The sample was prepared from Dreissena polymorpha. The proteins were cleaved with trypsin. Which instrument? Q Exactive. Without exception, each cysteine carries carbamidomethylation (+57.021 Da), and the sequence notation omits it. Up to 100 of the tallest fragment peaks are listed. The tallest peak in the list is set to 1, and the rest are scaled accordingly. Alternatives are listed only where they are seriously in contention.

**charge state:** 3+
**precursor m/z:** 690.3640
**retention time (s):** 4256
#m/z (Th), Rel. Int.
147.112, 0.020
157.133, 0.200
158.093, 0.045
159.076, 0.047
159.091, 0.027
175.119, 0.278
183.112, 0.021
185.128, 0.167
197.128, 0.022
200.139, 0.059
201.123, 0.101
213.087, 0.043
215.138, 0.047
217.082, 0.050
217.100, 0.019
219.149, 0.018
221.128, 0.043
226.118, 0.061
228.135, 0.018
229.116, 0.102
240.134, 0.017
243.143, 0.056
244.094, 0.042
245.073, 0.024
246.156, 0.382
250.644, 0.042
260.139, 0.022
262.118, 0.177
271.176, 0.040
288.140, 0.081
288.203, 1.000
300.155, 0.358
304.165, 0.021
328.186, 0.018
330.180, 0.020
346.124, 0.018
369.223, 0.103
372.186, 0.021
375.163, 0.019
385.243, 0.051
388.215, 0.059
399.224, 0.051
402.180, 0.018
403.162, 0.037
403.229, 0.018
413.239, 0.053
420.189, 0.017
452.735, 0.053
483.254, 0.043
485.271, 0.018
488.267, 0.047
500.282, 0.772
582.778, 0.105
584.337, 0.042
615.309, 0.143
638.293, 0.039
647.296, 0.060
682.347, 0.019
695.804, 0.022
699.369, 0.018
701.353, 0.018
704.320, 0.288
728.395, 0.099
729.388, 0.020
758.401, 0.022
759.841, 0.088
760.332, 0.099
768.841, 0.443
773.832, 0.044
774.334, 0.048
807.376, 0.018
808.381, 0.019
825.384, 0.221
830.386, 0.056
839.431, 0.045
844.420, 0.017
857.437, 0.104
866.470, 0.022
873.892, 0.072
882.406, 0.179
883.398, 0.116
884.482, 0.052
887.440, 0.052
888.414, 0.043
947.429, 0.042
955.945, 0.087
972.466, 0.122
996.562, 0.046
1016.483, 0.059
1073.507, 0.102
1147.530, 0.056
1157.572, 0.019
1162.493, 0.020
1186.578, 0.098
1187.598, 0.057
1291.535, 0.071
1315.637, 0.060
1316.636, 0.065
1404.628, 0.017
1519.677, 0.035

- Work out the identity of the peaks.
  y1 175.119
y2 288.203
y3 403.229
y4 500.282
y4^2 250.644
y5 615.309
y6 728.395
y7 857.437
y8 972.466
y9 1073.507
y11 1315.637
b2 185.128
b3 300.155
b4 413.239
b9 996.562
y1-NH3 158.093
y2-NH3 271.176
y4-NH3 483.254
y7-H2O 839.431
b8-NH3 866.470
a2 157.133
a4 385.243
LT-H2O internal 197.128
DL-CO internal 201.123
DP internal 213.087
LT internal 215.138
TD internal 217.082
DL internal 229.116
NK internal 243.143
DLV internal 328.186
TDE internal 346.124
NKE internal 372.186
ADLV internal 399.224
NKEL internal 485.271
y11 isotope 1316.636

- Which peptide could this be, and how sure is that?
  LADLVNKELTDEIDPDIR, secure

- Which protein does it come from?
  Endonuclease/exonuclease/phosphatase domain-containing protein (DPMN_046475, A0A9D4D6V4), residues 817 to 834.

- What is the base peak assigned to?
  mz=288.203; ion=y2; description=the last 2 residues (IR), charge 1+

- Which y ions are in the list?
  y1, y2, y3, y4, y5, y6, y7, y8, y9 and y11.